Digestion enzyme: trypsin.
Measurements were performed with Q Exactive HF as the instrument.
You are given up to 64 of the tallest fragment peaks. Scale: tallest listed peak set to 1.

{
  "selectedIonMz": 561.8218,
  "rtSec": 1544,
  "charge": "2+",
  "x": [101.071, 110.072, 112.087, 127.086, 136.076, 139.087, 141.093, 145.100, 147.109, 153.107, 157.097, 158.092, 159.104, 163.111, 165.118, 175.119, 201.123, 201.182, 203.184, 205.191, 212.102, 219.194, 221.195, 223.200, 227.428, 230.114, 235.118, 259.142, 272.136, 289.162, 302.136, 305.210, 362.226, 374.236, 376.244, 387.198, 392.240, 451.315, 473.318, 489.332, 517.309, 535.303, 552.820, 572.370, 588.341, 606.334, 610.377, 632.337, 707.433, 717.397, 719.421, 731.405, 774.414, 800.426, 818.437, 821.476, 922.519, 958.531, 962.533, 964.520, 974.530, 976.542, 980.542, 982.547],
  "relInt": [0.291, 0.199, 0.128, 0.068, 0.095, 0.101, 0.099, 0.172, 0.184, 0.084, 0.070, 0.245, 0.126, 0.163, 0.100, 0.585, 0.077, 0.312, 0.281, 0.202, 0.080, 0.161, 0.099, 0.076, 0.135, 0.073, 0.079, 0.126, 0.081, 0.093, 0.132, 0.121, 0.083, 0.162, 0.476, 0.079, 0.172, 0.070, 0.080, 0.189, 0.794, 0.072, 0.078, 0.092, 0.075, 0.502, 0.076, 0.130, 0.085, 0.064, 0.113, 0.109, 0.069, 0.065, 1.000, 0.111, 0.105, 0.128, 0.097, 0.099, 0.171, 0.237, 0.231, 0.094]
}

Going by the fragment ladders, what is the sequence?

The precursor at m/z 561.8218, charge 2+, has a neutral mass of 1121.629 Da.

y series, read from the C-terminus, beginning at water plus a proton (19.018):
y1 175.119: +156.101 = R
y? 517.309: +342.190 = possibly R + W
y? 632.337: +115.028 = D
y? 731.405: +99.068 = V
Gap between the last y ion and the whole peptide (MH+): 391.23 = S with the terminal +304.21

Reading from the N-terminal end, the b series starts at a proton (1.007):
b1 392.240: +391.233 = S with the terminal +304.21
b3 606.334: +214.094 = possibly D + V
b4 719.421: +113.087 = L/I
Remaining mass between the last b ion and MH+ - H2O: 385.20 = a stretch that the mass alone does not identify

From b 719.421, y 175.119 and the neutral mass: 229.10 = possibly Q + T

The steps fix (+304.21)-SVDL(229.10 Da)R, where a mass stands for residues that they leave open. I and L are not distinguished.

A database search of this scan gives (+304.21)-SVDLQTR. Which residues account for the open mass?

The gap of 229.10 is QT, calculated 229.106.
Calculated mass 1121.635 Da; observed 1121.629 Da.

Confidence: very likely
What each peak is: {"101.071": "Imm-Q", "112.087": "Imm-R-NH3", "158.092": "y1-NH3", "175.119": "y1", "259.142": "y2-NH3", "305.210": "tag ion", "387.198": "y3-NH3", "392.240": "b1", "517.309": "y4", "552.820": "precursor-H2O++", "606.334": "b3", "632.337": "y5", "719.421": "b4", "731.405": "y6"}